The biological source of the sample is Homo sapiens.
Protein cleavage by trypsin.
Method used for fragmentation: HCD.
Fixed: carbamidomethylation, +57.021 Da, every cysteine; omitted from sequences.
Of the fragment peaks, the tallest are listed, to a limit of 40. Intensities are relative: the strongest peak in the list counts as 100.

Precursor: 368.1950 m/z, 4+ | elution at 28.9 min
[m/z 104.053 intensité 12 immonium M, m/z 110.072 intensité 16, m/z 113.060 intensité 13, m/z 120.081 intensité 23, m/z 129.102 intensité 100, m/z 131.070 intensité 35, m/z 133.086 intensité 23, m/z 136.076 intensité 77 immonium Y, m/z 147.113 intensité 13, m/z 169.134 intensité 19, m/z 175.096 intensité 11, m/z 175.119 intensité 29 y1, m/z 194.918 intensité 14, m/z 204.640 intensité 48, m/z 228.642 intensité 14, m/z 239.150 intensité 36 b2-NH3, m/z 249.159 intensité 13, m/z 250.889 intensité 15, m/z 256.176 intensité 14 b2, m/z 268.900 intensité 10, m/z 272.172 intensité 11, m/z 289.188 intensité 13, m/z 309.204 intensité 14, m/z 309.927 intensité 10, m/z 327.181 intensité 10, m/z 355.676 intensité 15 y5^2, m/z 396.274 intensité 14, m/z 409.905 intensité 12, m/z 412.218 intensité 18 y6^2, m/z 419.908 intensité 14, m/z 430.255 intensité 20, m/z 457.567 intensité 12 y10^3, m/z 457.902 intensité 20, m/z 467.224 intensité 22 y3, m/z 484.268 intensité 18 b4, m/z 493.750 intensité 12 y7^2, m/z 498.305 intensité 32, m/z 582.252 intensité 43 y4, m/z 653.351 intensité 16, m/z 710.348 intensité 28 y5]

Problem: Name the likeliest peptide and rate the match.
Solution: VRPMYLKDYER (99%)

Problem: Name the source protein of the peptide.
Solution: Protein KRI1 homolog (KRI1, Q8N9T8), residues 110 to 120.